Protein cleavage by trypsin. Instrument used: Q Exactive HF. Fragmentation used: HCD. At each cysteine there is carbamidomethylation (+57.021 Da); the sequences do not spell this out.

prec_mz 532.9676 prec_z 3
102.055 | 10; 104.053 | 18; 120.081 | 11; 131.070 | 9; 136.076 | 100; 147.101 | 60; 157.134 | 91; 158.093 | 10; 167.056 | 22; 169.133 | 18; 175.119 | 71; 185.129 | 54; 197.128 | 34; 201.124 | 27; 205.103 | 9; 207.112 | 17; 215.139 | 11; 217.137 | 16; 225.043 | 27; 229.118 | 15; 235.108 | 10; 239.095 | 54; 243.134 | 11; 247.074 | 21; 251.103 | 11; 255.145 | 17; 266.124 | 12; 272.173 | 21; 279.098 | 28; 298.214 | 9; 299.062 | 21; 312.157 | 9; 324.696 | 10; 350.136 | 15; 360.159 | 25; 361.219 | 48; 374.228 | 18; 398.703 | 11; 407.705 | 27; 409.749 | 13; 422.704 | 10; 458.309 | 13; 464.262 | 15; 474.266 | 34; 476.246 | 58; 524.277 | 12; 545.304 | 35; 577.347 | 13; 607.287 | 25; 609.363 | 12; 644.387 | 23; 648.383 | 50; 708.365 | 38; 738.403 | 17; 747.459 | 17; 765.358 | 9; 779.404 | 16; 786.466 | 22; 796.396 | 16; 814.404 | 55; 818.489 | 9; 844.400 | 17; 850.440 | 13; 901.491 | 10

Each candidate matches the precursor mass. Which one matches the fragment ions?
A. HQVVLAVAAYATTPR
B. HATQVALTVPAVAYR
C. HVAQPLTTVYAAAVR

Choose A, HQVVLAVAAYATTPR. Matched b and y ions per candidate: 16 for A, 3 for B and 2 for C.

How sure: high
Matched peaks: 175.119: y1; 272.173: y2; 474.266: y4; 545.304: y5; 708.365: y6; 779.404: y7; 850.440: y8; 266.124: b2; 464.262: b4; 577.347: b5; 648.383: b6; 324.696: b6 2+; 747.459: b7; 374.228: b7 2+; 818.489: b8; 409.749: b8 2+; 158.093: y1-NH3; 255.145: y2-NH3; 136.076: imm Y